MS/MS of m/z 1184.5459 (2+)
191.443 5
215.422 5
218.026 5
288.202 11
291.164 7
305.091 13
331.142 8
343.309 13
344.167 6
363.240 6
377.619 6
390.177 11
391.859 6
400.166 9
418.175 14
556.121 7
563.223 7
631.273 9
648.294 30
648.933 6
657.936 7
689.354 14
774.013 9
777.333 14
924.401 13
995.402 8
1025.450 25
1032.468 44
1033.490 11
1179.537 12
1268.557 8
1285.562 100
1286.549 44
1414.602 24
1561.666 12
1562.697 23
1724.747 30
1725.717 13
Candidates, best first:
* ILSC[Carbamidomethyl]GLYFEPYTFENQDGSK (90%)
Precursor mass error: +1.8 ppm
Matched intensity: 50%
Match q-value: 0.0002
Protein: GPR158/179 extracellular domain-containing protein (MEDL_55765, A0A8S3UBG0)
Neutral mass: 2367.077 Da
Assignments: 291.164 = y3, 305.091 = int. SC[Carbamidomethyl]G, 331.142 = int. C[Carbamidomethyl]GL, 418.175 = int. LSC[Carbamidomethyl]G, 631.273 = y6-NH3, 648.294 = y6, 777.333 = y7, 924.401 = y8, 1025.450 = y9, 1285.562 = y11, 1414.602 = y12, 1561.666 = y13, 1724.747 = y14

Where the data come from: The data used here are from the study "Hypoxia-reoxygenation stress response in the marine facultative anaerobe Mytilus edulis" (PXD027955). The origin of the sample is Mytilus edulis. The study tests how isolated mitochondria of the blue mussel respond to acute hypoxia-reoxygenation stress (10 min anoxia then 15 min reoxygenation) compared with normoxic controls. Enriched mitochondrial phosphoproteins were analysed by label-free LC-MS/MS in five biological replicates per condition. The peptides come from proteins digested with trypsin. Tandem mass spectra were obtained on Q Exactive.